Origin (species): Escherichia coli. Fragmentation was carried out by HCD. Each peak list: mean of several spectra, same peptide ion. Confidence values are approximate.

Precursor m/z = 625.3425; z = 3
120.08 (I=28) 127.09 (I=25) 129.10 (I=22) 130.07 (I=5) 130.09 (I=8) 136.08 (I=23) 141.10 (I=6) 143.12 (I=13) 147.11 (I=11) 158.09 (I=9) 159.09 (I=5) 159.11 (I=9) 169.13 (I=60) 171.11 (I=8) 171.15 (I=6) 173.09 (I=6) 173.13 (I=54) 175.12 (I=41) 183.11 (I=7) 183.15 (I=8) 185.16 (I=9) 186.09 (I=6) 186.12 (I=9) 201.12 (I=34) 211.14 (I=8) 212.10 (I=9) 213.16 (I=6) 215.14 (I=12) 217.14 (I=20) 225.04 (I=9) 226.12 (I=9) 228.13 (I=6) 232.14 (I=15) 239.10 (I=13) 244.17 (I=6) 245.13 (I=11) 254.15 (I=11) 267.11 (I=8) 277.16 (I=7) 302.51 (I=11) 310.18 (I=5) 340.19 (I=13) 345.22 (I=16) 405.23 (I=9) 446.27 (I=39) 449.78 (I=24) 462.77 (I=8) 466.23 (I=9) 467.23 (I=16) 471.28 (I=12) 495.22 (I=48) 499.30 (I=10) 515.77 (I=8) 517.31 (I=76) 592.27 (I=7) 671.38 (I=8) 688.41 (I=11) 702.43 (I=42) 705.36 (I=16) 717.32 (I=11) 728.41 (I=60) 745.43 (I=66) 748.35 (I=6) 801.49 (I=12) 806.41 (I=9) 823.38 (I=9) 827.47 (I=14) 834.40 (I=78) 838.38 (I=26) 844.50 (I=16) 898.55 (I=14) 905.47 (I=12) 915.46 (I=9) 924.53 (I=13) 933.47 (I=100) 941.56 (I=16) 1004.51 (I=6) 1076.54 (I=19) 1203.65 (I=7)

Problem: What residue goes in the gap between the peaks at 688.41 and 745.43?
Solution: The residue matching the gap of 57.02 is glycine (G), residue mass 57.02.

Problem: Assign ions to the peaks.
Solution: 175.12 is y(1), 232.14 is y(2), 345.22 is y(3), 446.27 is y(4), 517.31 is y(5), 688.41 is y(6), 745.43 is y(7), 844.50 is y(8), 941.56 is y(9), 471.28 is y(9)²⁺, 495.22 is b(4), 592.27 is b(5), 705.36 is b(6), 834.40 is b(7), 933.47 is b(8), 515.77 is b(9)²⁺, 158.09 is y(1)-NH3, 499.30 is y(5)-H2O, 671.38 is y(6)-NH3, 728.41 is y(7)-NH3, 827.47 is y(8)-NH3, 924.53 is y(9)-NH3, 462.77 is y(9)-NH3²⁺, 915.46 is b(8)-H2O, 201.12 is a(2), 467.23 is a(4), 806.41 is a(7), 905.47 is a(8), 143.12 is LG-CO internal, 171.11 is LG internal, 173.09 is AT internal, 183.15 is PI-CO internal, 211.14 is PI internal, 215.14 is TL internal, 254.15 is PVG internal, 267.11 is EH internal, 340.19 is PIE internal

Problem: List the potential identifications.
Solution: DLEHPIEVPVGK(+43.01)ATLGR
Estimated probability: 99%
Also possible: nothing close

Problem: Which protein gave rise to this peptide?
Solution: ATP synthase subunit beta (atpD, P0ABB4), residues 71 to 87.

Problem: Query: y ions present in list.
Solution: y1, y2, y3, y4, y5, y6, y7, y8 and y9.